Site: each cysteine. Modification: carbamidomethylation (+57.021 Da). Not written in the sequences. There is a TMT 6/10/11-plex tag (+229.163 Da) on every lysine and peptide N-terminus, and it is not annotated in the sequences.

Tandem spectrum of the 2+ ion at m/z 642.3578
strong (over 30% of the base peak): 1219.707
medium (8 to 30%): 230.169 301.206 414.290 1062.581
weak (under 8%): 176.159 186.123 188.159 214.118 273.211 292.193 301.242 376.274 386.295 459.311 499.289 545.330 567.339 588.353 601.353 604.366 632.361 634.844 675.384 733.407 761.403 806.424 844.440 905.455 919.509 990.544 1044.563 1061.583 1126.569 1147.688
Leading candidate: ALMSEM(+15.99)K, 0.99
Mods: oxidation on M6
Elemental formula: C49[13C]8H100N10[15N]2O16S2
Error: -1.6 ppm
Matched intensity: 36%
Bond coverage: 6 of 6
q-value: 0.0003
Precursor neutral mass: 1282.701 Da
Order not fixed by the main ion series: none
Ion assignments: cleaved tag = 230.169; b1 = 301.206; b2 = 414.290; y5-CH4SO = 806.424; a1 = 273.211; y4-CH4SO = 675.384; b3 = 545.330; y6-CH4SO = 919.509; y2-CH4SO = 459.311; b5 = 761.403; y1 = 376.274; a5 = 733.407; b4 = 632.361; a2 = 386.295; y3-CH4SO = 588.353; b6-CH4SO = 844.440; a4 = 604.366

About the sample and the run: Organism: Nematostella vectensis. Experimental condition: material: decellularized mesoglea (extracellular matrix). The peptides come from proteins digested with trypsin. What were the spectra measured on? Q Exactive.